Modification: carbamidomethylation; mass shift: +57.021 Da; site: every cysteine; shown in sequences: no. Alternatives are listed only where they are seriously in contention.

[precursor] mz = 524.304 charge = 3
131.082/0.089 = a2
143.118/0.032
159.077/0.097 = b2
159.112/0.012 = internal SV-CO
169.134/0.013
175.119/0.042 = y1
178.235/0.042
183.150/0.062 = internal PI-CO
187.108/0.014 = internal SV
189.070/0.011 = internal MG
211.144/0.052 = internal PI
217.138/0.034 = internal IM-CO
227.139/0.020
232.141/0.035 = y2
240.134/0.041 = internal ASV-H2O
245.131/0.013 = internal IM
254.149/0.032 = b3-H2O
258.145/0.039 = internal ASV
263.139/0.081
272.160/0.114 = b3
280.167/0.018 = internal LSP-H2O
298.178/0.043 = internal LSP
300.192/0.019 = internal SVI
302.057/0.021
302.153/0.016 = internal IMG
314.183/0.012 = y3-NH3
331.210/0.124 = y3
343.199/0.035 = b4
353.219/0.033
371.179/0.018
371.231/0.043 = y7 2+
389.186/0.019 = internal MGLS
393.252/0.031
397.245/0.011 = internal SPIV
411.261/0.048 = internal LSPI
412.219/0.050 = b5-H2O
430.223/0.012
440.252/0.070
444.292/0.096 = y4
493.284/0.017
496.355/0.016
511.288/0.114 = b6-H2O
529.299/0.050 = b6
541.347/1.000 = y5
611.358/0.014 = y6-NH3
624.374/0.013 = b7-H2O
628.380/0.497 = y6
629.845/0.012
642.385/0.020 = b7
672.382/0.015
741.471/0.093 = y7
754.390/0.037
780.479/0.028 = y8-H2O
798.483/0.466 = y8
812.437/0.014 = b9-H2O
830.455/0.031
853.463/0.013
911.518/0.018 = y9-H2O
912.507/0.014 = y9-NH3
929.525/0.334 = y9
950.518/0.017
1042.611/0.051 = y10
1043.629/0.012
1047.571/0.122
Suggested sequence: SALASVIMGLSPIVGR - very high
Modifications: none | Calculated monoisotopic mass: 1569.8912 Da | Matched intensity: 86% | Backbone bonds with an ion: 13 of 15 | Observed mass: 1569.890 Da | Order not fixed by the main ion series: S1-A2, S5-V6

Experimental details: Organisms in this study: Spodoptera frugiperda and Trichoplusia ni. Conditions of this sample: strain: High Five; material: cells; extract: tryptic peptides, high pH reversed-phase prefractionated; method: MaxQuant Andromeda peak list, HCD FTMS. Proteins were digested with trypsin. Where isotope peaks gave a fragment's charge, it was converted to its singly charged m/z.